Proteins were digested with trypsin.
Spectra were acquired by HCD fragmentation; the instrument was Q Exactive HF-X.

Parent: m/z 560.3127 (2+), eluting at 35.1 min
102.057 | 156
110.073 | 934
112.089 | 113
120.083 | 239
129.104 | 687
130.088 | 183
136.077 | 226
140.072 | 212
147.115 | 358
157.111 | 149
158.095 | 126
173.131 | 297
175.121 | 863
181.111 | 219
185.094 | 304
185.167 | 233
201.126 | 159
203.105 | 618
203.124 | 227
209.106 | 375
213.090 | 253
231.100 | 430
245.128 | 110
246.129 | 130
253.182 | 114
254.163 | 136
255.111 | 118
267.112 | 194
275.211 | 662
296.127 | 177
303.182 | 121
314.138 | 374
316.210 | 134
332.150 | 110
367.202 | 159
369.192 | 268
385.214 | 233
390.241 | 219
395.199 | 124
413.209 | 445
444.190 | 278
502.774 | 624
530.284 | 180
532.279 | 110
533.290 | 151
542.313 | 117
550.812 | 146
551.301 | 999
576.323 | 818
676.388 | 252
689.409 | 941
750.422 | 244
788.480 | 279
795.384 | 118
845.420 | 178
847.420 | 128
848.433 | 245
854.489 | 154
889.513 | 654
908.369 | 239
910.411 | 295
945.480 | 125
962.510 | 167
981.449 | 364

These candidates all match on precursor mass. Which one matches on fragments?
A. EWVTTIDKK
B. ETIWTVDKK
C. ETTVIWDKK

Option C. Matching the b and y ions to the spectrum gives 4 for A, 6 for B and 9 for C.

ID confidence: 99%
Ions assigned: 147.115 y1; 275.211 y2; 390.241 y3; 576.323 y4; 689.409 y5; 788.480 y6; 231.100 b2; 332.150 b3; 845.420 b7; 129.104 y1-18; 130.088 y1-17; 213.090 b2-18; 314.138 b3-18; 413.209 b4-18; 102.057 a1; 203.105 a2; 551.301 p-18^2+; 173.131 TV-28 internal; 201.126 TV internal